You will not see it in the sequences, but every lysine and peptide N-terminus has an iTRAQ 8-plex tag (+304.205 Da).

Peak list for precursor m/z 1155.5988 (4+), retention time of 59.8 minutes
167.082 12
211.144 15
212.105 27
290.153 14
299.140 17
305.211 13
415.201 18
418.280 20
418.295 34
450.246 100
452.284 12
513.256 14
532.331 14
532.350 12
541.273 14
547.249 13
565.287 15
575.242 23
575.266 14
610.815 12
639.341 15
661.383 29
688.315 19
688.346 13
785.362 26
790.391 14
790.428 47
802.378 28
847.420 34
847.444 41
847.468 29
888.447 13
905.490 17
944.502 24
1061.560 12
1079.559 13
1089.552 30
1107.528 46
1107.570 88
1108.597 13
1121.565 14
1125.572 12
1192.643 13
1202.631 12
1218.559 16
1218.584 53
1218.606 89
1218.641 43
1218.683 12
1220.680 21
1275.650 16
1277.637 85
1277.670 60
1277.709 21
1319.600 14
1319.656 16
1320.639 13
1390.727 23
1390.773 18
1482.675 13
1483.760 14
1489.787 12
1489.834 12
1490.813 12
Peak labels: 450.25 (y4); 905.49 (y8); 1121.57 (y10 +SE); 1218.61 (y11 +P); 1319.66 (y12 +T); 418.30 (b1 +I); 532.33 (b2 +N); 661.38 (b3 +E); 790.43 (b4 +E); 847.44 (b5 +G); 944.50 (b6 +P); 1107.57 (b7 +Y); 1277.67 (b9 +IG); 1390.77 (b10 +L); 1489.83 (b11 +V); 888.45 (y8-NH3); 1277.64 (y23-H2O(2+)); 1089.55 (b7-H2O); 1202.63 (b8-H2O); 211.14 (internal IP); 212.11 (internal PN); 452.28 (internal PLLQ); 305.21 (intact tag)
Leading candidate: INEEGPYIGLVIPNSFELNPLLQNPAYTPSENIIDFAGR
Conf.: 90%
Competing matches: -
Modifications: only the fixed ones
Formula: C204[13C]7H324N51[15N]O64
Calculated mass: 4618.3902 Da
Matched intensity: 51%
Cleavages seen: 15 of 38
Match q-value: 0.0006
Source protein: Nucleoside phosphorylase domain-containing protein (Ahy_B10g104911, A0A444X720)
Position in protein: 41-79
Order not fixed by the main ion series: I8-G9, I12-Y27, S30-E31, N32-D35, F36-R39

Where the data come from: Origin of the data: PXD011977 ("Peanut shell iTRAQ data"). Taxon: Arachis hypogaea. Proteins were subjected to digestion with trypsin. Instrument | TripleTOF 5600.